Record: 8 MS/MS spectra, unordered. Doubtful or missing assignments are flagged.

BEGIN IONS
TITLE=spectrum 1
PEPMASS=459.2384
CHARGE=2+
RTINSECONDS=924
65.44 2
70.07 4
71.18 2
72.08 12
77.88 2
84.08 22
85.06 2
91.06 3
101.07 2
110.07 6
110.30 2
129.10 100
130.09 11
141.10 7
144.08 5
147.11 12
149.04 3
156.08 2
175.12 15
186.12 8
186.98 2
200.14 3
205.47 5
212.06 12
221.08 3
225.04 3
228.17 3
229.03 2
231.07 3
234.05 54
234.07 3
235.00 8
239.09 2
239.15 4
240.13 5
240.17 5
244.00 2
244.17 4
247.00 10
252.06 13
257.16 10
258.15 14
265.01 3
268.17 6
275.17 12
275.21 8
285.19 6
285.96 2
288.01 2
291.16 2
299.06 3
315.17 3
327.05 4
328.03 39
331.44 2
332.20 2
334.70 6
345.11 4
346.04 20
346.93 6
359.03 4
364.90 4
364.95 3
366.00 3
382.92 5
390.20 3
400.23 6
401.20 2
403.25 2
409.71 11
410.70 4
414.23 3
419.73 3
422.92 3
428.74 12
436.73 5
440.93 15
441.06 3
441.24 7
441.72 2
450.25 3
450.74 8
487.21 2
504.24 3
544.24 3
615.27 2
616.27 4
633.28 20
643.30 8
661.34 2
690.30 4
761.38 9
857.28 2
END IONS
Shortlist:
* (cam)-VKENDQK (confidence 0.70)
What each peak is: imm V at 72.08, imm K-NH3 at 84.08, imm Q at 101.07, a1+ at 129.10, y1-NH3+ at 130.09, y1+ at 147.11, y2-H2O+ at 257.16, y2-NH3+ at 258.15, b2-NH3+ at 268.17, y2+ at 275.17, b2+ at 285.19, y3+ at 390.20, b3+ at 414.23, y4-NH3+ at 487.21, y4+ at 504.24, y5-H2O+ at 615.27, y5+ at 633.28, b5+ at 643.30, y6+ at 761.38

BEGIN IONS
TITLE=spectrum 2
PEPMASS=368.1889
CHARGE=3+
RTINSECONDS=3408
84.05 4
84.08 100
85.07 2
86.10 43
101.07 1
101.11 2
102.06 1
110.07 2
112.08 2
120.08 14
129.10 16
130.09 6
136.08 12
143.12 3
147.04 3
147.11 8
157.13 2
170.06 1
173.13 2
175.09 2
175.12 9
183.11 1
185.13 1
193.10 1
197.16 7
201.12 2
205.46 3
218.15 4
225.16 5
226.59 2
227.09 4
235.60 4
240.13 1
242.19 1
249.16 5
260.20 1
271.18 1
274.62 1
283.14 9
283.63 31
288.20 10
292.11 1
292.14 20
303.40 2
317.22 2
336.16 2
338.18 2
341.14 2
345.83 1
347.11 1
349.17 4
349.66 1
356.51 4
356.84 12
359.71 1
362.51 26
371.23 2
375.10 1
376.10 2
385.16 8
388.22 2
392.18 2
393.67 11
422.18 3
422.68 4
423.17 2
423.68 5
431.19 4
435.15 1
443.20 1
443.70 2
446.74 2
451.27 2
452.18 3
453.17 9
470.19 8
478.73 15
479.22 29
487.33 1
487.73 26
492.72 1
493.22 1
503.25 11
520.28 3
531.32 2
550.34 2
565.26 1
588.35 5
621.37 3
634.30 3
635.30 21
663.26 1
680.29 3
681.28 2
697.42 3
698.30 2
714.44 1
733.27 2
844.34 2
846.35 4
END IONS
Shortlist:
* KLYDIDVAK with a potassium ion in place of a proton (+37.956 Da); the site is not settled (confidence 0.90)
What each peak is: imm K-NH3 at 84.08, imm L/I at 86.10, a1+ at 101.11, y1-H2O+ at 129.10, y1-NH3+ at 130.09, imm Y at 136.08, y1+ at 147.11, y2-NH3+ at 201.12, y2+ at 218.15, b2-NH3+ at 225.16, y4-H2O++ at 226.59, y4-NH3++ at 227.09, y4++ at 235.60, b2+ at 242.19, y5-H2O++ at 283.14, y5-NH3++ at 283.63, y5++ at 292.14, y3+ at 317.22, y6-NH3++ at 341.14, y6++ at 349.66, parent-NH3+++ at 362.51, b6-NH3++ at 385.16, b3-NH3+ at 388.22, b6++ at 393.67, y7-H2O++ at 422.18, y7-NH3++ at 422.68, y7++ at 431.19, b7++ at 443.20, y4-H2O+ at 452.18, y4-NH3+ at 453.17, y4+ at 470.19, b8++ at 478.73, y8-NH3++ at 479.22, y8++ at 487.73, b4-NH3+ at 503.25, b4+ at 520.28, y5-H2O+ at 565.26, y6-H2O+ at 680.29, y6-NH3+ at 681.28, y6+ at 698.30, y7-NH3+ at 844.34

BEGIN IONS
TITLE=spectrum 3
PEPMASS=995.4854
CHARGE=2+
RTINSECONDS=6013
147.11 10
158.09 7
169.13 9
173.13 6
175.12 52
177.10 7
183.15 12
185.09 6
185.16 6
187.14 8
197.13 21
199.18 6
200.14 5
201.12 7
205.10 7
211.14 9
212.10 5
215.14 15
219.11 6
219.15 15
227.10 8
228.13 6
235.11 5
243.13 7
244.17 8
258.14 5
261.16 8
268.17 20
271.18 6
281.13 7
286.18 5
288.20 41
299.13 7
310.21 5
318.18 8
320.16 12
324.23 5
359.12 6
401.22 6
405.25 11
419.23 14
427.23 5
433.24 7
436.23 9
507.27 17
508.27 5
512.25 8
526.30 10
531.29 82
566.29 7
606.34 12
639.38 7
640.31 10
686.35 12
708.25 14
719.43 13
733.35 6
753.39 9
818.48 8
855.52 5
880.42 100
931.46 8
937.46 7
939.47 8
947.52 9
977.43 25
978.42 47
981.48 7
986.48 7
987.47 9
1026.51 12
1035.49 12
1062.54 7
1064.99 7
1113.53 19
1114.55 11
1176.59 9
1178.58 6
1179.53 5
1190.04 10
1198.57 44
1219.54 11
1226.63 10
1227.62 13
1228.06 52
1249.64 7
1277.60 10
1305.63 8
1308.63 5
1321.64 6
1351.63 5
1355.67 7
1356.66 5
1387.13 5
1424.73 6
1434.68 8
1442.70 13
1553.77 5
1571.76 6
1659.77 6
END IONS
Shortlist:
* GFLTESELSSWIQMSFK (confidence 0.90)
Theoretical neutral mass: 1988.9554 Da; Bond coverage: 13 of 16
What each peak is: y1+ at 147.11, a2+ at 177.10, b2+ at 205.10, b3+ at 318.18, b4-H2O+ at 401.22, b4+ at 419.23, y4+ at 512.25, y5+ at 640.31, y6+ at 753.39, y7+ at 939.47, parent-H2O++ at 986.48, y8+ at 1026.51, y9+ at 1113.53, b11-H2O+ at 1219.54, y10+ at 1226.63, y10+ iso1 at 1227.62, y11+ at 1355.67, y12+ at 1442.70, y13+ at 1571.76

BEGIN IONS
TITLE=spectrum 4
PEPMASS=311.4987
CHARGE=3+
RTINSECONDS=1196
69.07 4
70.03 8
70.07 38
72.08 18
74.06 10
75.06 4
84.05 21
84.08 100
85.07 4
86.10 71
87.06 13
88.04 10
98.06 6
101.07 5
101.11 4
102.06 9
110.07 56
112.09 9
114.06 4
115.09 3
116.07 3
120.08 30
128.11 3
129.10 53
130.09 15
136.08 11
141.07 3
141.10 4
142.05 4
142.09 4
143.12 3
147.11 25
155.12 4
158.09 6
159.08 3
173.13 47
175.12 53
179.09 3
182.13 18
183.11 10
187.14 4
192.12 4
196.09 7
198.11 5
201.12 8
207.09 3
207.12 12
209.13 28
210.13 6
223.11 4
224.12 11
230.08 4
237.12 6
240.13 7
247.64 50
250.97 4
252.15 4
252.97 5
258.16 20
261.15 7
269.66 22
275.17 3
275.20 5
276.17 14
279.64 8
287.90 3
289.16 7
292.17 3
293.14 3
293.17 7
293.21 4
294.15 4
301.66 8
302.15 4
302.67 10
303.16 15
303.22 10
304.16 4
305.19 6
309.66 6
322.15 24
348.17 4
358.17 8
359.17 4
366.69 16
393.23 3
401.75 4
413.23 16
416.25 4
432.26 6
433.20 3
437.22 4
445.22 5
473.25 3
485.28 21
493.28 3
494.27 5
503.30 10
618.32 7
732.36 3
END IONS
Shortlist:
* SINN(deam)AEKR (confidence 0.99)
Theoretical neutral mass: 931.4723 Da; Bond coverage: 6 of 7
What each peak is: imm E-H2O at 84.05, imm K-NH3 at 84.08, imm L/I at 86.10, imm N at 87.06, imm K at 101.11, imm E at 102.06, imm R-NH3 at 112.09, y1-NH3+ at 158.09, a2+ at 173.13, y1+ at 175.12, b2-H2O+ at 183.11, b2+ at 201.12, y4++ at 252.15, y2+ at 303.22, y5++ at 309.66, y6-NH3++ at 358.17, y6++ at 366.69, y3+ at 432.26, y4-H2O+ at 485.28, y4+ at 503.30, y5+ at 618.32, y6+ at 732.36

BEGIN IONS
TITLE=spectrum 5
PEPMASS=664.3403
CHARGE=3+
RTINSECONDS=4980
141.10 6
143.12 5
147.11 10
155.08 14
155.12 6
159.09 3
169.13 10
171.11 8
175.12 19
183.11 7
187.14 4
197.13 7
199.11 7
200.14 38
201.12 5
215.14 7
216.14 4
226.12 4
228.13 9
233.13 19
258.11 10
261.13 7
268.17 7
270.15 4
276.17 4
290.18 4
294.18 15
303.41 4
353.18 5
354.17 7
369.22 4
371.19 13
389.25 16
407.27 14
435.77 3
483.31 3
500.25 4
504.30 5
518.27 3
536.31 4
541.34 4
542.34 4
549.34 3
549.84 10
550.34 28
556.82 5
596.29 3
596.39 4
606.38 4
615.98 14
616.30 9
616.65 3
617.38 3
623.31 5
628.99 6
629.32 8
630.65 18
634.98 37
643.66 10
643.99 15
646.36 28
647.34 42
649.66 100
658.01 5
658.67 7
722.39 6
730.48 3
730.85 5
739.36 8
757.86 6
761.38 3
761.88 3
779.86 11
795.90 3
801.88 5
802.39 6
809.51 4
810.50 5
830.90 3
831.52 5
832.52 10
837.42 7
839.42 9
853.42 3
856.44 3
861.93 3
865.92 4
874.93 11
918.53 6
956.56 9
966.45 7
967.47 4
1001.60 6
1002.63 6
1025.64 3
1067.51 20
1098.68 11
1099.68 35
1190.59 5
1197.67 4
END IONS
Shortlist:
* TPASINATPANINLADLTR and a potassium ion in place of a proton (+37.956 Da), position not fixed by the fragments (confidence 0.25)
What each peak is: a2+ at 171.11, y1+ at 175.12, b2+ at 199.11, b3+ at 270.15, y2+ at 276.17, y3+ at 389.25, y18+++ at 630.65, parent-NH3+++ at 658.67, b8-NH3+ at 739.36, y14++ at 761.38, y14++ iso1 at 761.88

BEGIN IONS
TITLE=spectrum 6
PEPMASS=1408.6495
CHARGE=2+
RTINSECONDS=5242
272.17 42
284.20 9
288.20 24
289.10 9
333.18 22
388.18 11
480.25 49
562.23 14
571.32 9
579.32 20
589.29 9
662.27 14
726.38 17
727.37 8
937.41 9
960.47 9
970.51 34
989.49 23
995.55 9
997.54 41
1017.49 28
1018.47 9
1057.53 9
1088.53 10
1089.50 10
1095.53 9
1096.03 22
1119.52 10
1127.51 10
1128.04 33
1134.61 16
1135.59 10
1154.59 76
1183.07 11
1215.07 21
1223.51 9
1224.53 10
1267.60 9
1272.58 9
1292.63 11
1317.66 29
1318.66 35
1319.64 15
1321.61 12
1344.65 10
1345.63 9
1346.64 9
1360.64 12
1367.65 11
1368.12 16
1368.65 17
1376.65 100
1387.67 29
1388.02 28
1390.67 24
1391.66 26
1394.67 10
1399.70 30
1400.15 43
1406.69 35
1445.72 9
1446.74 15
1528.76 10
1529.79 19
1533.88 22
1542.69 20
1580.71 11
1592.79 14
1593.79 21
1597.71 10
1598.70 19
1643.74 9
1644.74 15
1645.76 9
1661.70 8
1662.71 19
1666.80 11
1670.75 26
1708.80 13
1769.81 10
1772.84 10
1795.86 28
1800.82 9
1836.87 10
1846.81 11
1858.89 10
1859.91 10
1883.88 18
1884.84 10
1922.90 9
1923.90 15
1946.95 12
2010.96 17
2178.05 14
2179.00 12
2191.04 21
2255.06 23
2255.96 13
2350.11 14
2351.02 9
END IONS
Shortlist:
* SSVNC(pam)PFSSQDM(ox)KYPSPFFVFGEK with an M+1 precursor (confidence 0.98)
Theoretical neutral mass: 2814.2669 Da; Bond coverage: 12 of 23
What each peak is: y3+ at 333.18, b4+ at 388.18, y4+ at 480.25, b5+ at 562.23, y5+ at 579.32, y6+ at 726.38, y8+ at 970.51, y9+ at 1057.53, y19-CH4SO++ at 1095.53, y19-CH4SO++ iso1 at 1096.03, y19++ at 1127.51, y10+ at 1154.59, b11+ at 1223.51, b11+ iso1 at 1224.53, y11+ at 1317.66, y11+ iso1 at 1318.66, y13+ at 1592.79, y13+ iso1 at 1593.79, b14-CH4SO+ at 1597.71, b14-CH4SO+ iso1 at 1598.70, b14+ at 1661.70, b14+ iso1 at 1662.71, y16+ at 1922.90, y16+ iso1 at 1923.90

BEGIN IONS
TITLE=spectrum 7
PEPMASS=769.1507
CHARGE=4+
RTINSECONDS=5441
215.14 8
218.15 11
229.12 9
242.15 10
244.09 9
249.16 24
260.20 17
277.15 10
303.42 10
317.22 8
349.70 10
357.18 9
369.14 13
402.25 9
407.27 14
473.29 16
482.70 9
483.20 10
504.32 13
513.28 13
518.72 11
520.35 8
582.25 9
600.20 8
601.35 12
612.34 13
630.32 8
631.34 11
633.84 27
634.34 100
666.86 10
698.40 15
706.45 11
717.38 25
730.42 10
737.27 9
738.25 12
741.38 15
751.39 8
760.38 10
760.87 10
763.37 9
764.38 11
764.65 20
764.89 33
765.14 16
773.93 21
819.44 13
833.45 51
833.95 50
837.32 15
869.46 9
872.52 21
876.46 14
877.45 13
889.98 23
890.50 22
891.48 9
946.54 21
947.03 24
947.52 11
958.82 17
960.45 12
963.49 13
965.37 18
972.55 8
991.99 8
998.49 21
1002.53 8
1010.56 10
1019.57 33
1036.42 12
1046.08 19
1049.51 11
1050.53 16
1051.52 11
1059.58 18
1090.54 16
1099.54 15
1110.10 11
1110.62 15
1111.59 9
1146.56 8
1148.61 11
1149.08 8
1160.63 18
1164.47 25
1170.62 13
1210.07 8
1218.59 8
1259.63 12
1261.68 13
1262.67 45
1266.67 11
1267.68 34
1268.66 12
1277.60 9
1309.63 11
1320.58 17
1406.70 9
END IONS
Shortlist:
* QAC(pam)EDHVQAQILPFREDSLDSVLFLK with an M+1 precursor (confidence 0.90)
Theoretical neutral mass: 3071.5386 Da; Bond coverage: 10 of 25
What each peak is: y2+ at 260.20, b6-H2O++ at 369.14, y3+ at 407.27, b8-H2O++ at 482.70, b8-NH3++ at 483.20, b9-NH3++ at 518.72, y4+ at 520.35, b10-H2O++ at 582.25, b5-H2O+ at 600.20, y6+ at 706.45, b6-H2O+ at 737.27, b6-NH3+ at 738.25, parent-H2O++++ at 764.38, parent-NH3++++ at 764.65, parent-NH3++++ iso1 at 764.89, y14++ at 833.45, b7-NH3+ at 837.32, y15++ at 889.98, y16++ at 946.54, b16-NH3++ at 960.45, b8-NH3+ at 965.37, y17++ at 1010.56, b9-NH3+ at 1036.42, y18++ at 1046.08, y19++ at 1110.10, b10-NH3+ at 1164.47

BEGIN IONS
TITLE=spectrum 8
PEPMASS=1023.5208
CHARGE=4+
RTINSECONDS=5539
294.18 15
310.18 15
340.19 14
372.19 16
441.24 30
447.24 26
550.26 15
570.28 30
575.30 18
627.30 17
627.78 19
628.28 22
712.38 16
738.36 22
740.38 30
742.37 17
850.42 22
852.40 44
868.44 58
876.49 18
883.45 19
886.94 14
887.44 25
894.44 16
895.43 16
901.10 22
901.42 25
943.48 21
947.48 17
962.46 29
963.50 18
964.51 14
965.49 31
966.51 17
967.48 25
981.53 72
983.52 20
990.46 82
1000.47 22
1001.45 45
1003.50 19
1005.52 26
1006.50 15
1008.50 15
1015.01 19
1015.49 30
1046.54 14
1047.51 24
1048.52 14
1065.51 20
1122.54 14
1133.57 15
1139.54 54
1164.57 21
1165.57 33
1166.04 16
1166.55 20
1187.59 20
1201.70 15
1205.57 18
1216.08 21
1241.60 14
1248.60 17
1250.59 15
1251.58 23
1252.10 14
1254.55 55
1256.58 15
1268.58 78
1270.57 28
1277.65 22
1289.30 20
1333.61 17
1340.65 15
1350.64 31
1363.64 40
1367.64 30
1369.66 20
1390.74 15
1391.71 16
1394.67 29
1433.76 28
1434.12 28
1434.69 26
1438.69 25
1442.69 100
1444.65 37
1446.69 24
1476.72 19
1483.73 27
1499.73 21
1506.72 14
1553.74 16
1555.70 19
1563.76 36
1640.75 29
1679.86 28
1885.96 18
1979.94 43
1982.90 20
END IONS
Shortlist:
* IIPTLEEGLQLPSPTATSQLPLESDAVEC(pam)LNYQHYK with a sodium ion in place of a proton (+21.982 Da); the site is not settled (confidence 0.40)
What each peak is: y2+ at 310.18, PTLE internal at 441.24, y3+ at 447.24, y8++ at 570.28, y4+ at 575.30, PTLEEG internal at 627.30, y5+ at 738.36, y6+ at 852.40, y7+ at 965.49, y16++ at 1001.45, y8+ at 1139.54, y20++ at 1216.08, y21++ at 1251.58, y9+ at 1268.58, y23++ at 1350.64, y10+ at 1367.64, y11+ at 1438.69, y25++ at 1442.69, y13+ at 1640.75

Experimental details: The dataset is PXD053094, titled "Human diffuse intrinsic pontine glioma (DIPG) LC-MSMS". Taxonomy: Homo sapiens. Conditions of this sample: material: anti-Flag immunoprecipitate from whole-cell lysate; extract: Flag affinity pull-down, SDS-PAGE gel bands. Proteins were proteolysed with trypsin. Mass spectrometer Q Exactive HF, fragmentation HCD.